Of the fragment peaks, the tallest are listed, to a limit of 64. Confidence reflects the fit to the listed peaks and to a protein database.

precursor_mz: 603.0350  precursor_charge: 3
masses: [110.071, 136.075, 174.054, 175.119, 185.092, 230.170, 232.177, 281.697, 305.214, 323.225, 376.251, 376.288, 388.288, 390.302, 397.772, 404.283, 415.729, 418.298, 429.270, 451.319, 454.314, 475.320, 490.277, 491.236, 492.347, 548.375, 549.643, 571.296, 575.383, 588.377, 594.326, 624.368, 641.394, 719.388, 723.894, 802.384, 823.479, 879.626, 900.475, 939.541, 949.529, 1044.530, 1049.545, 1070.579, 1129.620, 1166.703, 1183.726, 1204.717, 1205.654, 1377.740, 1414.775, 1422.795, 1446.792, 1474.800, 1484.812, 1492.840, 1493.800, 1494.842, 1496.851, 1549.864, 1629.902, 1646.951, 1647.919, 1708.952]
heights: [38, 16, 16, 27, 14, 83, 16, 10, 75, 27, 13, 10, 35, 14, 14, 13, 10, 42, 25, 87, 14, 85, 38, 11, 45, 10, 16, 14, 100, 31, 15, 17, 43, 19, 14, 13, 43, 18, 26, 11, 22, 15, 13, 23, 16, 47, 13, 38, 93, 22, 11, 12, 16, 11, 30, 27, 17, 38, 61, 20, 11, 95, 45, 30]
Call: [TMTpro]-K[TMTpro]GISGDW[Trp->Kynurenin]K[TMTpro] [0.90]
Modified residues: a TMTpro tag on the N-terminus, a TMTpro tag on K1, oxidation to kynurenine on W7 and a TMTpro tag on K8
Elemental formula: C63[13C]21H138N14[15N]6O22
Monoisotopic mass: 1806.0821 Da
Error: +0.6 ppm
Intensity explained: 19%
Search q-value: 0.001
Measured neutral mass: 1806.083 Da
Residues whose order the peaks leave open: S4-D6
Labelled peaks: y1 = 451.319, whole tag = 305.214, b6 = 1166.703, y2 = 641.394, y5 = 900.475, y7 = 1070.579, a3 = 879.626, y2-NH3 = 624.368, b2++ = 397.772, b3++ = 454.314

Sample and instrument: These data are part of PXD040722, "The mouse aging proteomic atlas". The sample under study is from Mus musculus. The sample: strain: C57BL/6J; genotype: wild type; mixed in run: ages 6, 15, 24 and 30 months. Protein digestion was performed with trypsin. Run on Orbitrap Fusion Lumos.